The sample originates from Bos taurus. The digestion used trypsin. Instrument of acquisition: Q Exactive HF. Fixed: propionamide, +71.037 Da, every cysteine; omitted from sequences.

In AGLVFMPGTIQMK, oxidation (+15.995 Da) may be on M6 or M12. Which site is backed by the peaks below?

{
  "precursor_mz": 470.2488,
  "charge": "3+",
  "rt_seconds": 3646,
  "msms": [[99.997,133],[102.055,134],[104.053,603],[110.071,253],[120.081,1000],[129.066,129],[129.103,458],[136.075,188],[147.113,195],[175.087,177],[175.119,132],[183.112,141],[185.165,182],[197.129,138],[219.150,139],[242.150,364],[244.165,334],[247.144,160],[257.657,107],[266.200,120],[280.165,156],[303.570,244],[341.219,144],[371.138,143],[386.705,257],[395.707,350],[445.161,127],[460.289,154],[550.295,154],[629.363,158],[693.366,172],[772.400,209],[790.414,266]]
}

The evidence from y7++ at 395.707, y6 at 693.366 and y7 at 790.414 fits M12 and not M6. Localized to M12: AGLVFMPGTIQM[+15.9949]K.

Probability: 99%
Interpreted peaks: [(147.11, "y1"), (693.37, "y6"), (790.41, "y7"), (395.71, "y7++"), (129.07, "b2"), (242.15, "b3"), (341.22, "b4"), (129.10, "y1-H2O"), (629.36, "y6-CH4SO"), (772.40, "y7-H2O"), (386.71, "y7-H2O++"), (219.15, "int VF-CO"), (247.14, "int VF"), (104.05, "imm(M)"), (120.08, "imm(F)")]